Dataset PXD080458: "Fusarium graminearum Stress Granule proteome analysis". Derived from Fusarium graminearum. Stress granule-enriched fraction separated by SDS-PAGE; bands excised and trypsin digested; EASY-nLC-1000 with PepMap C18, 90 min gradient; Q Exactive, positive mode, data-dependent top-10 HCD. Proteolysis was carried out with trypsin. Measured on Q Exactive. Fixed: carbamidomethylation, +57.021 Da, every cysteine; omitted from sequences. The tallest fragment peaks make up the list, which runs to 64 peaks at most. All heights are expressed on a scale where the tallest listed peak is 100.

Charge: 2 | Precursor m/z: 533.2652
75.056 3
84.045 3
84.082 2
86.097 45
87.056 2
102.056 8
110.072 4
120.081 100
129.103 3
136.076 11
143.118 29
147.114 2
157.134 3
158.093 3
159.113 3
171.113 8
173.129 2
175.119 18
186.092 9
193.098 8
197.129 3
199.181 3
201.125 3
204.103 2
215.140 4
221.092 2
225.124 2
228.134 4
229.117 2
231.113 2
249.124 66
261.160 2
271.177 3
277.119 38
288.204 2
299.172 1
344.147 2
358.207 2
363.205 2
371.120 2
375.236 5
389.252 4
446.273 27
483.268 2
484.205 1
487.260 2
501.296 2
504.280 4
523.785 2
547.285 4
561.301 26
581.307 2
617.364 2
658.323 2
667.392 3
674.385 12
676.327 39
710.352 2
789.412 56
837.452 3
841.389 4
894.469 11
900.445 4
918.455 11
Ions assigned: y1 +R 175.119; y2 +L 288.204; y3 +S 375.236; y4 +A 446.273; y5 +D 561.301; y6 +D 676.327; y7 +I 789.412; y8 +E 918.455; b2 +FE 277.119; y1-NH3 158.093; y2-NH3 271.177; y3-NH3 358.207; y6-H2O 658.323; y8-H2O 900.445; a2 249.124; SL-CO internal 173.129; SL internal 201.125; ID internal 229.117; IDD internal 344.147; E-H2O immonium 84.045; L/I immonium 86.097; E immonium 102.056; F immonium 120.081
Top candidate: FEIDDASLR [secure, 99%]
Modifications: none; Precursor mass error: +1.9 ppm; Explained intensity: 73%; Bond coverage: 8 of 8; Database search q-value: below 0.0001; Residues the ladder does not order: none